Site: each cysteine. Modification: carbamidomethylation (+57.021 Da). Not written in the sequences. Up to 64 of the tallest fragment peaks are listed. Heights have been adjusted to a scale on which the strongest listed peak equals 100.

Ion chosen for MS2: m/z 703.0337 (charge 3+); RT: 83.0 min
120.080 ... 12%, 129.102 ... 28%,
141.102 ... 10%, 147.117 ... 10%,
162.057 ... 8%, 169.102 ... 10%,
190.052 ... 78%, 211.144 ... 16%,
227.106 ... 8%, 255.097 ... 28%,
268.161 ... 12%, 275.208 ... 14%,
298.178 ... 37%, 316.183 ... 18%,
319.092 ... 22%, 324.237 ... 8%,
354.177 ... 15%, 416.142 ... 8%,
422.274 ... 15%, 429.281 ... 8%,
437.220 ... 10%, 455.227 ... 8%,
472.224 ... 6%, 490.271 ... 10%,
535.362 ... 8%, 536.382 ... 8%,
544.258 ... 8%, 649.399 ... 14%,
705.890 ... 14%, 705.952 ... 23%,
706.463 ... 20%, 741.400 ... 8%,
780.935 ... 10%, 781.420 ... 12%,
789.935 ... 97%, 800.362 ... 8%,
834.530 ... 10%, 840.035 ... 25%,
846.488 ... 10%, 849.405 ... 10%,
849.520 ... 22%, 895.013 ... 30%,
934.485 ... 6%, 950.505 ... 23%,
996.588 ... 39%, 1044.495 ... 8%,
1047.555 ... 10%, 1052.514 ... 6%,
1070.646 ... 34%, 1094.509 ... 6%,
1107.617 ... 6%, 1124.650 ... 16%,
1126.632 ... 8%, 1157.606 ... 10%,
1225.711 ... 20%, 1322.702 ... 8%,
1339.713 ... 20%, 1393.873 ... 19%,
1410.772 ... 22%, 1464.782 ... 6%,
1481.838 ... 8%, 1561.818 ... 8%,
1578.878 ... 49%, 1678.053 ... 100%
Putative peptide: [+42.0106]-M[+15.9949]EPLPAANTQFSLNLFKK, very high, 99%
Modified residues: acetylation on the N-terminus and oxidation on M1; Molecular formula: C96H151N23O28S; Monoisotopic mass: 2106.0820 Da; Order taken from the database: S12-L13
Peak labels: y2 275.208 | y3 422.274 | y4 535.362 | y5 649.399 | y7 849.520 | y8 996.588 | y9 1124.650 | y10 1225.711 | y11 1339.713 | y12 1410.772 | y12²⁺ 705.890 | y13 1481.838 | y13²⁺ 741.400 | y14 1578.878 | y14²⁺ 789.935 | y15²⁺ 846.488 | y16²⁺ 895.013 | b1 190.052 | b2 319.092 | b3 416.142 | y1-H2O 129.102 | y9-NH3 1107.617 | y11-NH3 1322.702 | y13-NH3 1464.782 | y14-NH3 1561.818 | y14-H2O²⁺ 780.935 | y14-NH3²⁺ 781.420 | y17-H2O²⁺ 950.505 | b2-CH4SO 255.097 | a1 162.057 | internal PL 211.144 | internal PAAN 354.177 | internal PAANT 455.227 | immonium F 120.080

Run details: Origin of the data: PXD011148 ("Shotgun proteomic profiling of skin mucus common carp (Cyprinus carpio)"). Material from Cyprinus carpio was analysed. Conditions of this sample: material: skin mucus; treatment: Ichthyophthirius multifiliis exposure by cohabitation; time: 9 days post-exposure; group: exposed 9 days. Protease for the digest: trypsin. For these measurements the instrument was TripleTOF 5600.